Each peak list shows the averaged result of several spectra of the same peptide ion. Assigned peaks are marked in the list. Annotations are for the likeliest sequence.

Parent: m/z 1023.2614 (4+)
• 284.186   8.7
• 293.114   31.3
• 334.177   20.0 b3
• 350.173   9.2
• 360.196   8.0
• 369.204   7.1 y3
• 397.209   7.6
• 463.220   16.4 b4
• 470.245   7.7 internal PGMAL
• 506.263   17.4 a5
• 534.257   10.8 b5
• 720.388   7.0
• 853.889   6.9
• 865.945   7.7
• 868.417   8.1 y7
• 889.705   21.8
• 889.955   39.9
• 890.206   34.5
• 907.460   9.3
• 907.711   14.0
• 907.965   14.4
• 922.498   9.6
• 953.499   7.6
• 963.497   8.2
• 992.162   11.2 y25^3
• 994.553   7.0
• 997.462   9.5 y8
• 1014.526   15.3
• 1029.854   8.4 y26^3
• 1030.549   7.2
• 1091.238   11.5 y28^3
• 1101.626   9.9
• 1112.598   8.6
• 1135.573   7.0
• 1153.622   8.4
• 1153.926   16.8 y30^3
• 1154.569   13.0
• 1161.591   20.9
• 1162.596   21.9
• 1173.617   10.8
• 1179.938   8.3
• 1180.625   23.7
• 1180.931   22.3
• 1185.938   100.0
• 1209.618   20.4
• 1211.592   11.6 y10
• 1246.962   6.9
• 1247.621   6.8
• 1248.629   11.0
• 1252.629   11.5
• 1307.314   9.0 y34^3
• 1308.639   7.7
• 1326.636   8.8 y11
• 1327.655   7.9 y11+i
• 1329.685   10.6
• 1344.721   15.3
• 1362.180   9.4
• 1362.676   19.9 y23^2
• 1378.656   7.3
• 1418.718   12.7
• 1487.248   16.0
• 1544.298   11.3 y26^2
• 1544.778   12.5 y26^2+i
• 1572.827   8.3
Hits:
* GIYEAPGMALLHIAYERLLTGIHN[Deamidated]EDTIEQYHAHGR, probability 0.90
Modified residues: deamidation on N24
Molecular formula: C182H277N51O55S
Calculated monoisotopic mass: 4089.0167 Da
Source protein: Argininosuccinate synthase (argG, P0A6E4)
Residues whose order the peaks leave open: G1-I2, G7-M8, A9-L10, H12-I13, A14-E25, T27-I28, Q30-A33, H34-R36

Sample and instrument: The material is from Escherichia coli. Fragmentation by HCD.